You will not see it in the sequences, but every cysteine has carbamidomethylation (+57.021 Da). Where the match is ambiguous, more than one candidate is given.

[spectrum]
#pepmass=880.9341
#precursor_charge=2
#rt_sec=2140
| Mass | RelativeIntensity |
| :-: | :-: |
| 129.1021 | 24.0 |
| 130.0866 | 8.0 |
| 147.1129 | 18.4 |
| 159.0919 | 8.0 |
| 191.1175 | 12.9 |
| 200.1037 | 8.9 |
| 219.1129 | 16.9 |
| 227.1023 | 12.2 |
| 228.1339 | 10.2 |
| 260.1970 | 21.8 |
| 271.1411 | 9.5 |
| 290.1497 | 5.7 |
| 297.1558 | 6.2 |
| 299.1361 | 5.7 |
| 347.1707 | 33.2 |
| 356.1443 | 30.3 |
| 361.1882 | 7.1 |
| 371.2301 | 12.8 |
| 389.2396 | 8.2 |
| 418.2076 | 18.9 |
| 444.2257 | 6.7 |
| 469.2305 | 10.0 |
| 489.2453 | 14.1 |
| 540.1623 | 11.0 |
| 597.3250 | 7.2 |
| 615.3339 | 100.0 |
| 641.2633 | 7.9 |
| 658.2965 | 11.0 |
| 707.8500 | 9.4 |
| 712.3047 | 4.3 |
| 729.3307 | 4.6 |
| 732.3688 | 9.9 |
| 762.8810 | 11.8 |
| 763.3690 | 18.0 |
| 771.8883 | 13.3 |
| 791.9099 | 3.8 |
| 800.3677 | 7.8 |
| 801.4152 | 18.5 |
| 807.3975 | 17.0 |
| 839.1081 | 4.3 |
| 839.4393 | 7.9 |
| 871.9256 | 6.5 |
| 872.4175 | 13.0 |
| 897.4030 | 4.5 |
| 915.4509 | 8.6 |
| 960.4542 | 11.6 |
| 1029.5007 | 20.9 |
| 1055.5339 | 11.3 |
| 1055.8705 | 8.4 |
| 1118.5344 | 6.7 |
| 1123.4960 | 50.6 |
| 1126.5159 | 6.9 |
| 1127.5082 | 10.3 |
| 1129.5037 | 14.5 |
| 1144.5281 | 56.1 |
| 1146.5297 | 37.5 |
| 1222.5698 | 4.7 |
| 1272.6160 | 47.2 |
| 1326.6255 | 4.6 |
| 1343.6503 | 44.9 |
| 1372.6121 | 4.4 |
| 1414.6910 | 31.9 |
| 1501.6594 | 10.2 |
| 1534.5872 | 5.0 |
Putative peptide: FAQAAKDNNWPEELK (prob. 99%)
Mods: none
Chemical formula: C79H117N21O25
Intensity explained: 81%
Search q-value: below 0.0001
Protein match: Aconitate hydratase, mitochondrial (SMACR_03518, A0A8S9A201)
Position in protein: 368-382
Species: Sordaria macrospora
Order not shown by the fragments: P11-E12
Interpreted peaks: y5 at 615.3339; y9 at 1144.5281; y10 at 1272.6160; y11 at 1343.6503; b10 at 1146.5297; b3 at 347.1707; y12 at 1414.6910; int. PEE at 356.1443; y1-H2O at 129.1021; y2 at 260.1970; y8 at 1029.5007; b4 at 418.2076; y6 at 801.4152; y1 at 147.1129; y13-NH3 2+ at 763.3690; y14 2+ at 807.3975; b2 at 219.1129; b10-NH3 at 1129.5037; b5 at 489.2453; y13 2+ at 771.8883; precursor-NH3 2+ at 872.4175; a2 at 191.1175; y3-H2O at 371.2301; int. PE at 227.1023; y13-H2O 2+ at 762.8810; b9 at 960.4542; y9-NH3 at 1127.5082; b13 at 1501.6594; int. PEEL at 469.2305; b7 at 732.3688; int. AQA at 271.1411; y12 2+ at 707.8500; int. AQ at 200.1037; y7 at 915.4509; y3 at 389.2396; y1-NH3 at 130.0866; immonium W at 159.0919; y5-H2O at 597.3250; y9-H2O at 1126.5159; a10 at 1118.5344; precursor-H2O 2+ at 871.9256; y11-NH3 at 1326.6255; b12 at 1372.6121

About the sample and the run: The sample was sourced from Sordaria macrospora. Sample conditions: strain: R19027 (wild type); genotype: wild type; genome: PRJNA391581; material: mycelium; time: 7 days; medium: BMM liquid medium; method: trypsin digestion, pH 8. Cleaved with trypsin.